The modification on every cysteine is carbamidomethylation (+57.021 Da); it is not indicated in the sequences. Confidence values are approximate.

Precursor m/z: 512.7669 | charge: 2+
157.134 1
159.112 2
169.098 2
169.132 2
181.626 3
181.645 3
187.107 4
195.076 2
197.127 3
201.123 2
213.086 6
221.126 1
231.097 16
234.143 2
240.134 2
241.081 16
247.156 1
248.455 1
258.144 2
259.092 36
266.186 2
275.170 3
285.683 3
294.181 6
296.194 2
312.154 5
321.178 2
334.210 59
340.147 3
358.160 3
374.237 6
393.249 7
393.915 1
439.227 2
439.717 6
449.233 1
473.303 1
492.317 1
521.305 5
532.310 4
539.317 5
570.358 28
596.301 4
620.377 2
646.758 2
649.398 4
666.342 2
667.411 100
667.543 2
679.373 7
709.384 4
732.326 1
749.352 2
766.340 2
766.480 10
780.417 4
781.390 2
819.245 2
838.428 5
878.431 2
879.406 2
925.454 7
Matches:
* VSEIFQSSK (fairly high)
Molecular formula: C45H73N11O16 | Monoisotopic mass: 1023.5237 Da | Error: -4.3 ppm | Matched intensity: 8% | Cleavages seen: 7 of 8 | Source protein: Protease A inhibitor 3 (PAI3, P01094) | Protein positions: 8-16 | Taxon: Saccharomyces cerevisiae | Precursor neutral mass: 1023.519 Da
Ion assignments:
a2	159.112
b2-H2O	169.098
b2	187.107
y2	234.143
y3	321.178
y4	449.233
y5	596.301
y6	709.384
y7	838.428
y8	925.454
Another precursor seems to contribute: EEVPPVVQK (2+, m/z 512.79): b2 259.092, y2 275.170, b3 358.160, y3 374.237, y4 473.303, y5 570.358, y6 667.411, y7 766.480

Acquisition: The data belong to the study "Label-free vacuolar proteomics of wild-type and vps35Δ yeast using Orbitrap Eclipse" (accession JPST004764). The sample was obtained from Saccharomyces cerevisiae. Sample details: strain: BY4741; material: isolated vacuoles; genotype: vps35 deletion; time: stationary phase. Proteins were digested with trypsin. Note that the data were acquired on Orbitrap Eclipse with HCD fragmentation.